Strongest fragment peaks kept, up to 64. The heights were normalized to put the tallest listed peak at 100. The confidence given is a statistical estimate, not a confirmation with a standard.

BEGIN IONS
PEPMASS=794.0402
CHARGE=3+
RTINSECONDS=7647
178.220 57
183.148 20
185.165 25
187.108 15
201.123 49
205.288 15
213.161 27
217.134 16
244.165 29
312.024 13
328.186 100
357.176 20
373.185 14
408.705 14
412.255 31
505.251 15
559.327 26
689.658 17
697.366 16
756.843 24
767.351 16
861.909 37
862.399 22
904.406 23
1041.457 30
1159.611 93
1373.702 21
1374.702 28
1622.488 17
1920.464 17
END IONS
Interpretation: DLQAETPLGDLWHHDFWGSR
Reliability: 90%
Mods: none; Theoretical neutral mass: 2379.1032 Da; Precursor mass error: -1.9 ppm; Explained intensity: 25%; Bond coverage: 7 of 19; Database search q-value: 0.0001; From protein: Protein O-mannosyl-transferase TMTC4 (TMTC4, Q5T4D3); Observed mass: 2379.099 Da
Ion assignments:
y4 505.251
y6 +DF 767.351
y7 +H 904.406
y8 +H 1041.457
y12^2+ 756.843
y14^2+ +PL 861.909
b3 +DLQ 357.176
a2 201.123
Likely co-fragmented peptide: LVDVPFQVEFPAPK, charge 2, m/z 793.43; its peaks: b2 213.161, y2 244.165, b3 328.186, y4 412.255, y5 559.327, y10 1159.611, y12 1373.702

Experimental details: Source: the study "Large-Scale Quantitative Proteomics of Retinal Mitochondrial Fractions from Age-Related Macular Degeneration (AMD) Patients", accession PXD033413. The origin of the sample is Homo sapiens. Recorded for this sample: material: retinal pigment epithelium, organelle-enriched fraction; clinical group: early AMD (Minnesota Grading System stage 2). Proteins were cut into peptides with trypsin. Run on Orbitrap Fusion Lumos.